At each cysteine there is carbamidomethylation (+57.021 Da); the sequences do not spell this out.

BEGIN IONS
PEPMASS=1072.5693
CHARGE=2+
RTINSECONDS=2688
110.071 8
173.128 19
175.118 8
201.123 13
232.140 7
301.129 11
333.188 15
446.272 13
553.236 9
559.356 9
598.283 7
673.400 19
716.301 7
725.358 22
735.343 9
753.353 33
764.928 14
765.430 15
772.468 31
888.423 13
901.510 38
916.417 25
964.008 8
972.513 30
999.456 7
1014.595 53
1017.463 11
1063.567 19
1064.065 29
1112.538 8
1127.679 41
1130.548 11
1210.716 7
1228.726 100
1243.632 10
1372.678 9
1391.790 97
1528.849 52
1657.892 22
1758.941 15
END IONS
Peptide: TVGQTEHYTLLEVNLLTGR (99%)
PTMs: none
Elemental formula: C94H154N26O31
Precursor error: -1.5 ppm
Intensity explained: 98%
Backbone bonds with an ion: 16 of 18
Precursor neutral mass: 2143.124 Da
Stretches of unproven order: T1-V2, G3-Q4
Fragment assignments: y1 +R (175.118), y2 +G (232.140), y3 +T (333.188), y4 +L (446.272), y5 +L (559.356), y6 +N (673.400), y7 +V (772.468), y8 +E (901.510), y9 +L (1014.595), y10 +L (1127.679), y11 +T (1228.726), y12 +Y (1391.790), y13 +H (1528.849), y13++ (764.928), y14 +E (1657.892), y15 +T (1758.941), y17++ +GQ (972.513), b2 +TV (201.123), b7 (753.353), b8 +Y (916.417), b9 +T (1017.463), b10 +L (1130.548), b11 +L (1243.632), b12 +E (1372.678), y11-H2O (1210.716), y17-NH3++ (964.008), b6-H2O (598.283), b7-H2O (735.343), b9-H2O (999.456), b10-H2O (1112.538), a2 (173.128), a7 (725.358), a8 (888.423), parent-H2O++ (1063.567), parent-NH3++ (1064.065), HY internal (301.129), immonium H (110.071), y13++ isotope (765.430)

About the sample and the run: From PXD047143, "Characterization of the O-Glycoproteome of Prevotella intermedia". Material from Prevotella intermedia ATCC 25611 = DSM 20706 was analysed. Cells lysed and fractionated; SDS-PAGE into 12 gel segments, in-gel trypsin digestion; Dionex UHPLC with Orbitrap Fusion Lumos, FAIMS, HCD/CID/ETD/EThcD. Conditions of this sample: strain: ATCC 25611. The protease here was trypsin. Instrument: Orbitrap Fusion Lumos, HCD.